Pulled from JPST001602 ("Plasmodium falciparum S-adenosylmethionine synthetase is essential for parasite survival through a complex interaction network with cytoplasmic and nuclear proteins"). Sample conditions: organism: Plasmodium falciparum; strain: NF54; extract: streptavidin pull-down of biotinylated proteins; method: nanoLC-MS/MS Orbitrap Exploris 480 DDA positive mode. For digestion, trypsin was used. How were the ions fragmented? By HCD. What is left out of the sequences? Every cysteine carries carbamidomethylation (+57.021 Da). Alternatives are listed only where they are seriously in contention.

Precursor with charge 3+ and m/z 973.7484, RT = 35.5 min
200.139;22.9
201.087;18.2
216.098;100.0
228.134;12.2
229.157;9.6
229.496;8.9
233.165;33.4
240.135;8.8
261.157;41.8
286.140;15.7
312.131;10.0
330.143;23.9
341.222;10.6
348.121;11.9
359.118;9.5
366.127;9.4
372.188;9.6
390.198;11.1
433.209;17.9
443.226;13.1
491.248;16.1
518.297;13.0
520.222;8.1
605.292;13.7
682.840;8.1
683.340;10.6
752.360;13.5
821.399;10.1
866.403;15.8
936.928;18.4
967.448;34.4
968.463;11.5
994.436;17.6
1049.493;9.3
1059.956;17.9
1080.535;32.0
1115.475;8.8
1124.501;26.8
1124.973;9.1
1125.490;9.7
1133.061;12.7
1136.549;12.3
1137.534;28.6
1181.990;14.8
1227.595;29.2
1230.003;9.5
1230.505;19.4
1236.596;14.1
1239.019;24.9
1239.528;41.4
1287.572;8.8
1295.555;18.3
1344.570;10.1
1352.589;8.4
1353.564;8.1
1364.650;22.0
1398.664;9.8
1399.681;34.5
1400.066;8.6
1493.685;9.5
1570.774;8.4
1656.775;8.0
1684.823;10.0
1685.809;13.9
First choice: NTNLNDEMDSEYEHFLTNFNTENK (90%)
Modified residues: none
Calculated monoisotopic mass: 2918.2301 Da
Precursor mass error: -2.3 ppm
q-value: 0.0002
Neutral mass: 2918.223 Da
Order taken from the database: N1-T2, D6-E7, S10-E11, N23-K24
Fragment assignments:
  200.139 NL-CO internal
  216.098 b2
  228.134 NL internal
  261.157 y2
  312.131 b3-H2O
  330.143 b3
  359.118 NDE internal
  372.188 y3-H2O
  390.198 y3
  443.226 b4
  491.248 y4
  605.292 y5
  682.840 y11(2+)
  683.340 y11(2+) isotope
  752.360 y6
  866.403 y7
  936.928 y15(2+)
  967.448 y8
  994.436 y16(2+)
  1059.956 y17(2+)
  1080.535 y9
  1115.475 y18-H2O(2+)
  1181.990 y19(2+)
  1227.595 y10
  1230.003 y20-H2O(2+)
  1230.505 y20-NH3(2+)
  1239.019 y20(2+)
  1239.528 y20(2+) isotope
  1295.555 y21(2+)
  1352.589 y22(2+)
  1364.650 y11
  1493.685 y12
  1656.775 y13